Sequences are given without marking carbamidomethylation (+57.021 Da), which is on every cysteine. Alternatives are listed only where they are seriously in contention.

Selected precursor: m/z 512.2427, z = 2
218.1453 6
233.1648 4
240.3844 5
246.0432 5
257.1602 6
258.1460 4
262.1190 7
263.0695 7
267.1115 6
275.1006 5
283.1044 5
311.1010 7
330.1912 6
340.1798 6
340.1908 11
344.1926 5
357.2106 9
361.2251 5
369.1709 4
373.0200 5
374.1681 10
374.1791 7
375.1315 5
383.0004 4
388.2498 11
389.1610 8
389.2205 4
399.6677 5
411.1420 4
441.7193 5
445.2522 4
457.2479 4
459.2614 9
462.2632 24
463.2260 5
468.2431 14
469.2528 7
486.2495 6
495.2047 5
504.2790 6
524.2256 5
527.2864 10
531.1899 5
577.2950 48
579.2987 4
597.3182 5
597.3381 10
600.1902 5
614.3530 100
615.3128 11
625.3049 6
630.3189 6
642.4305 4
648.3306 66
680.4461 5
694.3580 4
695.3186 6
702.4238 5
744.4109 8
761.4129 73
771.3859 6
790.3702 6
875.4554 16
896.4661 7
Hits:
* DM[Oxidation]FPELQK, good
Chemical formula: C45H70N10O15S
Neutral mass: 1022.471 Da
Order not shown by the fragments: D1-M2, P4-E5, L6-K8
Peak identities: y2-H2O = 257.16 | y2-NH3 = 258.15 | b2 = 263.07 | internal-FPE = 374.17 | y3 = 388.25 | internal-PELQ = 468.24 | y5-NH3 = 597.32 | y5 = 614.35 | y6 = 761.41

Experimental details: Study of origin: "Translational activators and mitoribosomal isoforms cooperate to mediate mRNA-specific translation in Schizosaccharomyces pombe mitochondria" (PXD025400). Sample source (organism): Schizosaccharomyces pombe 927. Conditions of this sample: material: mitochondria; extract: anti-cMyc immunoprecipitate. Digested with trypsin. The instrument in this experiment was timsTOF Pro.